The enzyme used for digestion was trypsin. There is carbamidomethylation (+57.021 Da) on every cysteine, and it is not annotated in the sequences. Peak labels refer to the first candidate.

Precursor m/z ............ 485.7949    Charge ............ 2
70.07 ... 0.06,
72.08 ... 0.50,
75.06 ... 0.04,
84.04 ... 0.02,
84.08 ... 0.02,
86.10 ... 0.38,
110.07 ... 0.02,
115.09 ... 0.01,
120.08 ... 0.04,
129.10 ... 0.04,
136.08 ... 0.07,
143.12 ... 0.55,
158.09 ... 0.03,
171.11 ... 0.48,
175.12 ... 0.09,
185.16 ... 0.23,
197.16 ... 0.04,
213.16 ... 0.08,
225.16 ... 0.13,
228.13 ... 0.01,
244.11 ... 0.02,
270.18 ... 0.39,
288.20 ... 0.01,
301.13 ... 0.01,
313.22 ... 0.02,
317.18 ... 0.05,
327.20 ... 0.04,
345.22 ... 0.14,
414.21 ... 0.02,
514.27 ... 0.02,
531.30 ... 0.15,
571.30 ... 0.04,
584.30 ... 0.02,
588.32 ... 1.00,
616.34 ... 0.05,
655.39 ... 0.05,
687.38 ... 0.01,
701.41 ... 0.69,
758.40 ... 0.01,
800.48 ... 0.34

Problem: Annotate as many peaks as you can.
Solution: y1 at 175.12, y2 at 288.20, y3 at 345.22, y4 at 531.30, y5 at 588.32, y6 at 701.41, y7 at 800.48, b2 at 171.11, b3 at 270.18, y1-NH3 at 158.09, y4-NH3 at 514.27, y5-NH3 at 571.30, a2 at 143.12, internal-IV-CO at 185.16, internal-IV at 213.16, internal-GW at 244.11, internal-GWG at 301.13, internal-LGWG at 414.21, imm. V at 72.08, imm. L/I at 86.10

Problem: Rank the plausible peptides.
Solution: GIVLGWGLR (prob. 0.99)

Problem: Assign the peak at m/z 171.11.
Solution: Identity of m/z 171.11: b2 - the first 2 residues (GI), charge 1+.

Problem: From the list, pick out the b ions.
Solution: b2 and b3.